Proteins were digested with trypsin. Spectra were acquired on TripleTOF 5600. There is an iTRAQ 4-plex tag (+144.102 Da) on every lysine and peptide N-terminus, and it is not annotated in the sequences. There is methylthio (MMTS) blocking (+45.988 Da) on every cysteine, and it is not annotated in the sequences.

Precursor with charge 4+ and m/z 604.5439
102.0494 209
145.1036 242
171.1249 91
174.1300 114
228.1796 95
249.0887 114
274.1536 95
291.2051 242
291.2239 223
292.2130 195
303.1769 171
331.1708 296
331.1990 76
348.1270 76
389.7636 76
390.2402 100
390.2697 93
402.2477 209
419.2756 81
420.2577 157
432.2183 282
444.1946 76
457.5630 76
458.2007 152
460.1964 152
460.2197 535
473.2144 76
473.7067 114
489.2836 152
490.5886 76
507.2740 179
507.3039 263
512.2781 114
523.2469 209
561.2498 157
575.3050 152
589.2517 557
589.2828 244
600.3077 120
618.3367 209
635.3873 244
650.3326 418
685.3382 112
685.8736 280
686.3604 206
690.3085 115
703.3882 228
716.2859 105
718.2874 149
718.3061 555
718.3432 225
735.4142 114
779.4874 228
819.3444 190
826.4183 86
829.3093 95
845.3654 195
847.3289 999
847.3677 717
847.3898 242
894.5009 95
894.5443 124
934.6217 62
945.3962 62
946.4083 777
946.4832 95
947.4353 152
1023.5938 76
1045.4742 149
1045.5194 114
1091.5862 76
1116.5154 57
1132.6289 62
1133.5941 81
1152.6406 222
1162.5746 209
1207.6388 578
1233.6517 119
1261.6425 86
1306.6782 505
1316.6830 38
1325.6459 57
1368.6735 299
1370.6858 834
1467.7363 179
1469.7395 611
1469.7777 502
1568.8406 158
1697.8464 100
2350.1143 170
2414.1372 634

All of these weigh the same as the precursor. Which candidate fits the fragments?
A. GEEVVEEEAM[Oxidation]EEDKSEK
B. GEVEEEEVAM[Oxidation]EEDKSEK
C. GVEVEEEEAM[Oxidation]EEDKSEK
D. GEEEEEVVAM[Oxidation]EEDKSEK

Answer: D
Matching the b and y ions to the spectrum gives 12 for A, 14 for B, 10 for C and 19 for D.

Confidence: 0.99
Explained peaks: 303.18 (a_2), 331.17 (b_2), 390.24 (y_4++), 402.25 (y_2-H2O), 420.26 (y_2), 432.22 (a_3), 457.56 (y_9+++), 460.22 (b_3), 489.28 (y_3-H2O), 490.59 (y_10+++), 512.28 (y_6++), 589.25 (b_4), 650.33 (y_8++), 690.31 (a_5), 718.31 (b_5), 779.49 (y_4), 819.34 (a_6), 847.33 (b_6), 894.50 (y_5), 946.41 (b_7), 1045.47 (b_8), 1116.52 (b_9), 1306.68 (y_9-CH4SO), 1370.69 (y_9), 1469.74 (y_10), 1697.85 (y_12)